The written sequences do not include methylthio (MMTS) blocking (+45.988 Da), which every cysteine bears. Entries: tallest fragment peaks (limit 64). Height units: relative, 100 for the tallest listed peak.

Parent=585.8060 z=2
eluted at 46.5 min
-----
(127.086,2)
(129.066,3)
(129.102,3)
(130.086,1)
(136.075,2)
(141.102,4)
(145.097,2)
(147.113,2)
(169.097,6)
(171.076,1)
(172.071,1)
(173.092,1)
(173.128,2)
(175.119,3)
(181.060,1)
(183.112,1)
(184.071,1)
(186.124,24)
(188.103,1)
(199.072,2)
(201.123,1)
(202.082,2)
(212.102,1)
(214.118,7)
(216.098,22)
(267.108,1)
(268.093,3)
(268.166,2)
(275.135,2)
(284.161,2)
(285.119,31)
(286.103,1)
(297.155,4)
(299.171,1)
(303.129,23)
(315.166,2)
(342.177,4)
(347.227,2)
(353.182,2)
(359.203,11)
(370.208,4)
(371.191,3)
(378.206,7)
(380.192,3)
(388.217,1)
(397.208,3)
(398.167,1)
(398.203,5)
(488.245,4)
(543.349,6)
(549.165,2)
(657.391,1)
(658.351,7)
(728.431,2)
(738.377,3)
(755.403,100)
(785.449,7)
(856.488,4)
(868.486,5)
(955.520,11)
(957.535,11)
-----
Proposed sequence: TNSLPAVEPSR [99%]
Modified residues: none
Formula: C49H83N15O18
Calculated monoisotopic mass: 1169.6041 Da
Precursor error: -5.6 ppm
Matched intensity: 71%
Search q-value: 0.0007
Precursor neutral mass: 1169.597 Da
Order not fixed by the main ion series: T1-N2, A6-V7, P9-S10
Peak annotations: int(PA-CO) at 141.102, int(PA) at 169.097, int(SL-CO) at 173.128, y1 at 175.119, int(SL-H2O) at 183.112, int(NS-H2O) at 184.071, a2 at 188.103, b2-NH3 at 199.072, int(SL) at 201.123, int(NS) at 202.082, b2 at 216.098, int(PAV) at 268.166, a3 at 275.135, b3-H2O at 285.119, b3-NH3 at 286.103, int(NSL-H2O) at 297.155, b3 at 303.129, int(NSL) at 315.166, y3-NH3 at 342.177, y3 at 359.203, y7^2 at 378.206, int(PAVE) at 397.208, b4-H2O at 398.203, y4 at 488.245, y6 at 658.351, y7-NH3 at 738.377, y7 at 755.403, y8 at 868.486, y9 at 955.520

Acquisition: Derived from Marchantia polymorpha. The protein sample was treated with trypsin for digestion. Fragmentation was carried out by HCD, with Orbitrap Exploris 480 as the instrument.